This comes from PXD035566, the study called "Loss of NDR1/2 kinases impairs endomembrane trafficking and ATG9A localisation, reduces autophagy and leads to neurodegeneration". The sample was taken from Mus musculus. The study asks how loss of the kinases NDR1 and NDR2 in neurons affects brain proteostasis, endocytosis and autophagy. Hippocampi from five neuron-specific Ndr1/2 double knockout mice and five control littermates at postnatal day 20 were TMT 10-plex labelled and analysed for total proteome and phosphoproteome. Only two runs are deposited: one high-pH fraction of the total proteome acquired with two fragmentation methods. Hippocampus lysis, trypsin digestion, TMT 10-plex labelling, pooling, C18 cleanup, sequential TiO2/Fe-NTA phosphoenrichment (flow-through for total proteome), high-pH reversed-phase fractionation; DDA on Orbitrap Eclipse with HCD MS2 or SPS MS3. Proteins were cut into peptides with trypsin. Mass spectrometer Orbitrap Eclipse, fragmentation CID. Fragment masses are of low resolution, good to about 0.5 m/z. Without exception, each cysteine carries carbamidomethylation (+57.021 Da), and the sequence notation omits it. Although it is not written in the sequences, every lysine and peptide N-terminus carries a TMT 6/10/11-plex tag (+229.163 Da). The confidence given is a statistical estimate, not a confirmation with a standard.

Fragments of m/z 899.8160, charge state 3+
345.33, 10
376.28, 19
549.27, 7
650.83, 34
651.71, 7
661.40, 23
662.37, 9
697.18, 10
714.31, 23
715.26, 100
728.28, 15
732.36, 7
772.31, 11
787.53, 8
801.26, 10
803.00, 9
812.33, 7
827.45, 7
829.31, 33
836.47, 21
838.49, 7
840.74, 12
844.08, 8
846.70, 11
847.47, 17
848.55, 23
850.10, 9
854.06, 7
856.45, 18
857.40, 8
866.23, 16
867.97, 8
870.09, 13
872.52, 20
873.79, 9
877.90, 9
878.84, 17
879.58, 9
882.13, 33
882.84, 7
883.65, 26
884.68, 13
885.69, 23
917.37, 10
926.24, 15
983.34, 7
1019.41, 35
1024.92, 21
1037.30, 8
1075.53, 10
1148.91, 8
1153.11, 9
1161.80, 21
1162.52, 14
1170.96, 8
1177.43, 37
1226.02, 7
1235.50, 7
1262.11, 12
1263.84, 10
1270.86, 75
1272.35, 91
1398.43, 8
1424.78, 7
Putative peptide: DGFTSESTTLEALLRGEGVEK, probability 99%
Modified residues: only the fixed ones; Monoisotopic mass: 2696.4274 Da; Precursor mass error: -0.5 ppm; Explained intensity: 34%; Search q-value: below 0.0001; Protein match: Zinc finger protein DPF3 (Dpf3, P58269); Protein positions: 109-129; Neutral mass: 2696.426 Da; Order not fixed by the main ion series: S5-L10, A12-R15, G16-E17, G18-E20
Assigned peaks:
345.33, 10 <b1>
376.28, 19 <y1>
549.27, 7 <b3>
650.83, 34 <y10++>
651.71, 7 <none>
661.40, 23 <y4>
662.37, 9 <y4 isotope>
697.18, 10 <none>
714.31, 23 <none>
715.26, 100 <y11++>
728.28, 15 <none>
732.36, 7 <none>
772.31, 11 <y12++ or y5-H2O>
787.53, 8 <none>
801.26, 10 <none>
803.00, 9 <none>
812.33, 7 <none>
827.45, 7 <none>
829.31, 33 <none>
836.47, 21 <none>
838.49, 7 <a6>
840.74, 12 <none>
844.08, 8 <none>
846.70, 11 <none>
847.47, 17 <y6>
848.55, 23 <none>
850.10, 9 <none>
854.06, 7 <none>
856.45, 18 <none>
857.40, 8 <none>
866.23, 16 <none>
867.97, 8 <none>
870.09, 13 <none>
872.52, 20 <none>
873.79, 9 <none>
877.90, 9 <none>
878.84, 17 <none>
879.58, 9 <none>
882.13, 33 <none>
882.84, 7 <none>
883.65, 26 <none>
884.68, 13 <none>
885.69, 23 <none>
917.37, 10 <none>
926.24, 15 <b15++>
983.34, 7 <none>
1019.41, 35 <b17++>
1024.92, 21 <y17++>
1037.30, 8 <none>
1075.53, 10 <y18++>
1148.91, 8 <y19++>
1153.11, 9 <none>
1161.80, 21 <b20++>
1162.52, 14 <none>
1170.96, 8 <none>
1177.43, 37 <y20++>
1226.02, 7 <none>
1235.50, 7 <none>
1262.11, 12 <none>
1263.84, 10 <none>
1270.86, 75 <none>
1272.35, 91 <none>
1398.43, 8 <none>
1424.78, 7 <none>